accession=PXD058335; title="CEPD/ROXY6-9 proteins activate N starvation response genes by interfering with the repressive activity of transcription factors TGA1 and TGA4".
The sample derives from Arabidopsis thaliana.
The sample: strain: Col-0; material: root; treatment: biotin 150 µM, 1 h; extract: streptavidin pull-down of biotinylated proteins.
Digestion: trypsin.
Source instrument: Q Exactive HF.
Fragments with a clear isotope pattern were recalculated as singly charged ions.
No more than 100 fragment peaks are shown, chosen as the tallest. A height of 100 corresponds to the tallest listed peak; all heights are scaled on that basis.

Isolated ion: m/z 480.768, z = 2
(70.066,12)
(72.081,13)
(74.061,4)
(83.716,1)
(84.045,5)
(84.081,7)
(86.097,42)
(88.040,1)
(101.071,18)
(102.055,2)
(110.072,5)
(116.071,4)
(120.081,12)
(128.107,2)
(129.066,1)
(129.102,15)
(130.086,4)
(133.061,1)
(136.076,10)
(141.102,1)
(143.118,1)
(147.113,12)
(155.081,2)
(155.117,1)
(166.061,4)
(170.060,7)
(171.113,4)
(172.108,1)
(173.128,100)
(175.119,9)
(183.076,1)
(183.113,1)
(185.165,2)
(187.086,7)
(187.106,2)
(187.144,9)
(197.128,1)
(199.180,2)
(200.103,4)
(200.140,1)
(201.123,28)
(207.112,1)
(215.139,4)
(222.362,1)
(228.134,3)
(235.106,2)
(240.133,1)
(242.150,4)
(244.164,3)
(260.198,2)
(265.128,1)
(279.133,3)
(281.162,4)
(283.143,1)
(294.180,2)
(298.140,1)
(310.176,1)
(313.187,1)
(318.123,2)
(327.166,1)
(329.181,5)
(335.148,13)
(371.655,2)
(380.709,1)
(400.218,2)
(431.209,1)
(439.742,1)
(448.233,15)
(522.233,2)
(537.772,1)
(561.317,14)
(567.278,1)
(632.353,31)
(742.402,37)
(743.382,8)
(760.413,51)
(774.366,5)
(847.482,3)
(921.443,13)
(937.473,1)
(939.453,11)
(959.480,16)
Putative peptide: TVQALLC[+57.0215]R [almost certain]
Modified residues: carbamidomethylation on C7; Explained intensity: 60%; Cleavages seen: 6 of 7; Protein match: ATP synthase protein MI25 (ATP4, Q04613); Location: 119-126; Taxon: Arabidopsis thaliana; Neutral mass: 959.521 Da
Ion assignments:
173.128 a(2)
760.413 y(6)
86.097 imm. L/I
632.353 y(5)
201.123 b(2)
101.071 imm. Q
448.233 y(3)
561.317 y(4)
72.081 imm. V
335.148 y(2)
175.119 y(1)
743.382 y(6)-17
329.181 b(3)
84.045 imm. Q-17
200.103 QA internal
281.162 y(4)^2
74.061 a(1)
228.134 VQ internal
318.123 y(2)-17
400.218 b(4)
313.187 QAL internal
183.113 b(2)-18
200.140 VQ-28 internal
172.108 QA-28 internal
431.209 y(3)-17
380.709 y(6)^2